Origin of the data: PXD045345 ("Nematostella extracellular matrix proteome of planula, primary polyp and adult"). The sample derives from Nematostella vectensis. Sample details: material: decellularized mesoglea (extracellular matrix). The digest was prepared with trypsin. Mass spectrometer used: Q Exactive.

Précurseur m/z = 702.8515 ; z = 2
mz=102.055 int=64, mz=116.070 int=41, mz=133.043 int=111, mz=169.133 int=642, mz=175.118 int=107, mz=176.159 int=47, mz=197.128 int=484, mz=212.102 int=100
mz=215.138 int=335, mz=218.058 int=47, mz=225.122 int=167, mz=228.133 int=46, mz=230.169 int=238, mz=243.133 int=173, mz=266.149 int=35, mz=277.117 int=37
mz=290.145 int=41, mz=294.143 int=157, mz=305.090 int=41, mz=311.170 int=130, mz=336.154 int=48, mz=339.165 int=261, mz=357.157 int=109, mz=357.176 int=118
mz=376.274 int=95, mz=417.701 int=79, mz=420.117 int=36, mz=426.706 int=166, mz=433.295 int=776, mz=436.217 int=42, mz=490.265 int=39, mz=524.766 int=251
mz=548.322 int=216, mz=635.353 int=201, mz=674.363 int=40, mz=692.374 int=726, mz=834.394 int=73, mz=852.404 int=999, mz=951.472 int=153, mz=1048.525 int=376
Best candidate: ELNPVC[Carbamidomethyl]GSDGK[TMT6plex] 99%
Modified residues: carbamidomethylation on C6 and a TMT 6/10/11-plex tag on K11
Formula: C55[13C]4H98N15[15N]O21S
Monoisotopic mass: 1403.6918 Da
Mass error: -2.4 ppm
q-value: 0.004
Taxon: Nematostella vectensis
Fragment matches: 852.40 y6 | 433.30 y2 | 692.37 y5 | 169.13 internal PV-CO | 197.13 internal PV | 1048.53 y8 | 215.14 a2 | 339.17 b3-H2O | 524.77 y8++ | 230.17 whole tag | 548.32 y3 | 635.35 y4 | 243.13 b2 | 225.12 b2-H2O | 426.71 y6++ | 951.47 y7 | 311.17 internal NPV | 357.18 b3 | 133.04 immonium C(cam) | 357.16 internal PVC[Carbamidomethyl] | 212.10 internal NP | 376.27 y1 | 417.70 y6-H2O++ | 834.39 y6-H2O | 102.06 a1 | 218.06 internal C[Carbamidomethyl]G | 228.13 internal LN | 436.22 b4-H2O | 305.09 internal C[Carbamidomethyl]GS | 674.36 y5-H2O | 420.12 internal C[Carbamidomethyl]GSD